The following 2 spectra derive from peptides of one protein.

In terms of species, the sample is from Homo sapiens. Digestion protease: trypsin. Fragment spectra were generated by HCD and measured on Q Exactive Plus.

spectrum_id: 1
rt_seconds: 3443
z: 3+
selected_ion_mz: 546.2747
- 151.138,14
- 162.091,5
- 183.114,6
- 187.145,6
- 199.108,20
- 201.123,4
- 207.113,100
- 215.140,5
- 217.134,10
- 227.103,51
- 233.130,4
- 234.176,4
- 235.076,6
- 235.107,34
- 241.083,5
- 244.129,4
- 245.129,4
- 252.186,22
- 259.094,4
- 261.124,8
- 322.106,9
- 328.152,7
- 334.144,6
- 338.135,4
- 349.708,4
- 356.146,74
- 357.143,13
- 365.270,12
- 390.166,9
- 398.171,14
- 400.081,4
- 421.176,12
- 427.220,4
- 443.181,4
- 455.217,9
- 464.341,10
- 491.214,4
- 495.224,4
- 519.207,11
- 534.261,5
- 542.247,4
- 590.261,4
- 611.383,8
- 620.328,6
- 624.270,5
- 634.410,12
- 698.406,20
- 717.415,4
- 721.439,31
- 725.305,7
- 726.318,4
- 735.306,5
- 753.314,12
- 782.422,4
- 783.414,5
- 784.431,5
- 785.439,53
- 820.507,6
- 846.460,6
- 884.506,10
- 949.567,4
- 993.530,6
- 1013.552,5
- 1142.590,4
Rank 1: SFYPEEVSSM[Oxidation]VLTK[Label:2H(4)]
ID confidence: 99%
Identified fragments:
  151.138 y1
  187.145 int. LT-CO
  199.108 int. PE-CO
  207.113 a2
  215.140 int. LT
  227.103 int. PE
  233.130 int. YP-CO
  234.176 y2-H2O
  235.076 int. SM[Oxidation]
  235.107 b2
  241.083 int. EE-H2O
  252.186 y2
  259.094 int. EE
  261.124 int. YP
  322.106 int. SSM[Oxidation]
  334.144 int. SM[Oxidation]V
  338.135 int. PEE-H2O
  349.708 y6²⁺
  356.146 int. PEE
  365.270 y3
  390.166 int. YPE
  398.171 b3
  421.176 int. VSSM[Oxidation]
  455.217 int. PEEV
  464.341 y4
  495.224 b4
  519.207 int. YPEE
  542.247 int. PEEVS
  611.383 y5
  620.328 y11²⁺
  624.270 b5
  634.410 y6-CH4SO
  698.406 y6
  721.439 y7-CH4SO
  735.306 b6-H2O
  753.314 b6
  785.439 y7
  820.507 y8-CH4SO
  884.506 y8
  1013.552 y9
  1142.590 y10

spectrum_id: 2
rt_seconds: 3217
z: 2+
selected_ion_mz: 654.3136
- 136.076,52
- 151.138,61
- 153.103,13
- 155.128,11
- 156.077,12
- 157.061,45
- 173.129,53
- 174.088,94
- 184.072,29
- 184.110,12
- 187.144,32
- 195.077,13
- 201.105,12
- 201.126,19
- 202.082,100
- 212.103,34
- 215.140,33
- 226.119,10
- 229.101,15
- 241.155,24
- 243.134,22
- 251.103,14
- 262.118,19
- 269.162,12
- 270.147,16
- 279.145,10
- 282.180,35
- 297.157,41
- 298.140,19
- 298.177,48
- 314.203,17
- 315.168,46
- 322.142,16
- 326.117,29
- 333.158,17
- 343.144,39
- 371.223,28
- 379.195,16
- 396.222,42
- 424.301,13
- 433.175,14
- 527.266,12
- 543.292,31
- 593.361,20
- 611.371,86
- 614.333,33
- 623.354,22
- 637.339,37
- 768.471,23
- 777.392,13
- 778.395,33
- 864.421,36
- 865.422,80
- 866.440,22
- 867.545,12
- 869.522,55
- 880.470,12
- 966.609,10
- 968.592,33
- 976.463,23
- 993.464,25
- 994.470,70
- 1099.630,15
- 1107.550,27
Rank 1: NSLESYAFNMK[Label:2H(4)]
ID confidence: 99%
Identified fragments:
  136.076 imm Y
  151.138 y1
  174.088 a2
  184.072 b2-H2O
  202.082 b2
  282.180 y2
  297.157 b3-H2O
  298.140 b3-NH3
  315.168 b3
  322.142 int. SYA
  333.158 int. AFN
  379.195 y3-NH3
  396.222 y3
  543.292 y4
  614.333 y5
  777.392 y6
  864.421 y7
  993.464 y8

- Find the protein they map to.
  Heat shock cognate 71 kDa protein (HSPA8, P11142).

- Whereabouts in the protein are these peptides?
  SFYPEEVSSMVLTK (113-126), NSLESYAFNMK (540-550).

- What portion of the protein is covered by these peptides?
  Covered residues: 25/646 (4%).